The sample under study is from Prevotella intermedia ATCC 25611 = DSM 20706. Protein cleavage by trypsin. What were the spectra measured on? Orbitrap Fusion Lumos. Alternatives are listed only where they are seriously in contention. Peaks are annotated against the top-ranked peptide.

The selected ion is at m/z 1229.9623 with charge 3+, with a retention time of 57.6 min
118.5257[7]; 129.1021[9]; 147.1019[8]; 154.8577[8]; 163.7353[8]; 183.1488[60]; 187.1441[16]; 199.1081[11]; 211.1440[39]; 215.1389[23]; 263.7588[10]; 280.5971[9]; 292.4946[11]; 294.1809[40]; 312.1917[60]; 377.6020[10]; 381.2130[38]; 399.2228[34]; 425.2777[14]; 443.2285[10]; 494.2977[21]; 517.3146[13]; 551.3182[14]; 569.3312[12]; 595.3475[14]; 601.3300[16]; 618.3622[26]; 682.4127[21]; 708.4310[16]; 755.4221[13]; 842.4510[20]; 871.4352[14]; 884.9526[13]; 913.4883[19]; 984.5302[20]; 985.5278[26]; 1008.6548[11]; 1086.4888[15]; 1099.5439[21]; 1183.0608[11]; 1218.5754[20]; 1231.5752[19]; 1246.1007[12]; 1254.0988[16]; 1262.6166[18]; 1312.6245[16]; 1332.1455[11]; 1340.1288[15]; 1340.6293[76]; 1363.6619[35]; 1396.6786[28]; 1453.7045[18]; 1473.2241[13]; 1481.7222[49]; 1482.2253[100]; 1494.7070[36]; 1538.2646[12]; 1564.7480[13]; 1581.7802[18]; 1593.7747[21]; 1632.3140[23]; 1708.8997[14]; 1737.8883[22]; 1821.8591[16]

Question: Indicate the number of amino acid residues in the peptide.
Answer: 35 amino acid residues.

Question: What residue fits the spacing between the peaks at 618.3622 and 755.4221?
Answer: A gap of 137.0599 fits histidine (H), residue mass 137.0589.

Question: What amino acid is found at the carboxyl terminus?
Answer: Residue: lysine (K).

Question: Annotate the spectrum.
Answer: y28 2+ 13C (1482.2253); internal-PI-CO (183.1488); b3 (312.1917); y28 2+ (1481.7222); b3-H2O (294.1809); internal-PI (211.1440); y13 (1494.7070); y12 (1363.6619); internal-PITS (399.2228); y26 2+ (1396.6786); y5 (618.3622); y31 2+ (1632.3140); b2 (215.1389); y10 (1099.5439); y14 (1593.7747); y7 (842.4510); y9 (984.5302); y22 2+ (1218.5754); y8 (913.4883); y30 2+ (1581.7802); y11 (1262.6166); a2 (187.1441); y5-NH3 (601.3300); y23 2+ (1254.0988); y16 (1821.8591); b7-H2O (708.4310); y25 2+ (1340.1288); b6-H2O (595.3475); b4 (425.2777); y28-NH3 2+ (1473.2241); y6 (755.4221); y4 (517.3146); internal-PITSIG (569.3312); y29 2+ (1538.2646); y21 2+ (1183.0608); internal-TP (199.1081); y1-H2O (129.1021)

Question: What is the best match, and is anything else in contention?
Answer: LTPITSIGIIGDAAGGWDKDIVMTYDAASHTWIAK
ID confidence: confident

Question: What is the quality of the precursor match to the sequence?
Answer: Taking 1229.9624 as the calculated m/z, the error equals -0.1 ppm.